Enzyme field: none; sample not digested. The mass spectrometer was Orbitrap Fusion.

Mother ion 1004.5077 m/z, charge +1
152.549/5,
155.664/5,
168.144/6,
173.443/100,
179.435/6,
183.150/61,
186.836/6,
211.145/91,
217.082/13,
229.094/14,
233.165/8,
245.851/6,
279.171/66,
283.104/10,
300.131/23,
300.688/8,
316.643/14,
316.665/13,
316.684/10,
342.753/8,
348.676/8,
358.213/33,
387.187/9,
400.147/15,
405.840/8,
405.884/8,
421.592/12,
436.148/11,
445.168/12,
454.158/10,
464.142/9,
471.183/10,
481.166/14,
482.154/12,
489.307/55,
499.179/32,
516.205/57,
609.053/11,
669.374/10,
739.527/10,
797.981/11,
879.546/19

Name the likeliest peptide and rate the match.
SENNAPLFI (confidence 0.98)

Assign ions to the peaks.
279.17 y2 | 516.21 b5 | 489.31 y4 | 358.21 int(PLF) | 499.18 b5-NH3 | 300.13 int(NNA) | 217.08 b2 | 445.17 b4

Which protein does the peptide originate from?
FH1/FH2 domain-containing protein 1 (FHOD1, Q9Y613), residues 233 to 241.

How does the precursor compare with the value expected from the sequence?
The m/z should be 1004.5047 in theory, so the error is +2.9 ppm.

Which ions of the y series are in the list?
y2 and y4.